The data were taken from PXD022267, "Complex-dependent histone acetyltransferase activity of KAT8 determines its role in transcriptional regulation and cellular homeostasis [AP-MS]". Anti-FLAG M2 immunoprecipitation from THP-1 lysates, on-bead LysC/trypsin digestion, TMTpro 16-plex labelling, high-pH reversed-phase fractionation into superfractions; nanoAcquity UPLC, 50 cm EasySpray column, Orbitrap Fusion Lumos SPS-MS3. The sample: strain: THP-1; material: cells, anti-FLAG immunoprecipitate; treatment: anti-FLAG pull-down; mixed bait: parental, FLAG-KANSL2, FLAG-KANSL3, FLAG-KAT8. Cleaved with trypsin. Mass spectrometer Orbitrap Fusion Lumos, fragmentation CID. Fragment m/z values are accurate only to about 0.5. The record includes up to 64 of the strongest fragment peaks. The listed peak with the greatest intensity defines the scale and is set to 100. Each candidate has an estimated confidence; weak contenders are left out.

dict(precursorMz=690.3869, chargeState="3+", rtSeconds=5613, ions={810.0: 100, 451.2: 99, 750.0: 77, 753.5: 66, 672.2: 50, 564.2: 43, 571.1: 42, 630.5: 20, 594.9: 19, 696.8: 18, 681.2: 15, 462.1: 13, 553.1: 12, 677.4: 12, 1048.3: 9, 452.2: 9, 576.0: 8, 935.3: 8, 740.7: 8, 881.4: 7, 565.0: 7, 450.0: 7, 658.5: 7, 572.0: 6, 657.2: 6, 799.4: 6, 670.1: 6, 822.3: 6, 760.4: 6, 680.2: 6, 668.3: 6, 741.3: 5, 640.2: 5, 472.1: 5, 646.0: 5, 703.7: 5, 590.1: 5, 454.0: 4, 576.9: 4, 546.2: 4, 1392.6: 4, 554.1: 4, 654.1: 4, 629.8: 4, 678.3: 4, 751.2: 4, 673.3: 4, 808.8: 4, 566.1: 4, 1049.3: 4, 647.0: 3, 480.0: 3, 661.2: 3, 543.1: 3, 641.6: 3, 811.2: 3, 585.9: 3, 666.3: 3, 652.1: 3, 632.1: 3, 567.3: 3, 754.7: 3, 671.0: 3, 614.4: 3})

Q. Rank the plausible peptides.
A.
* EEAAAVPAAAPDDLALLK(tmtpro) (very strong)

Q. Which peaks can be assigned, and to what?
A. [(451.2, "y1"), (452.2, "y1 13C"), (454.0, "b5-H2O"), (472.1, "b5"), (553.1, "b6-H2O"), (554.1, "b6-H2O 13C"), (564.2, "y2"), (571.1, "b6"), (572.0, "b6 13C"), (594.9, "y8++"), (630.5, "y9++"), (640.2, "a7"), (661.2, "b14++"), (668.3, "b7"), (677.4, "y3"), (678.3, "y3 13C"), (696.8, "b15++"), (750.0, "y12++"), (753.5, "b16++"), (799.4, "y13++"), (810.0, "b17++"), (881.4, "b10"), (1392.6, "b15")]

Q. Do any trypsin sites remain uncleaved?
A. None were missed.

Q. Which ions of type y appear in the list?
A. y1, y2, y3, y8, y9, y12 and y13.

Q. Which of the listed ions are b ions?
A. b5, b6, b7, b10, b14, b15, b16 and b17.

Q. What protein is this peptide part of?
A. Protein LYRIC (MTDH, Q86UE4), residues 90 to 107.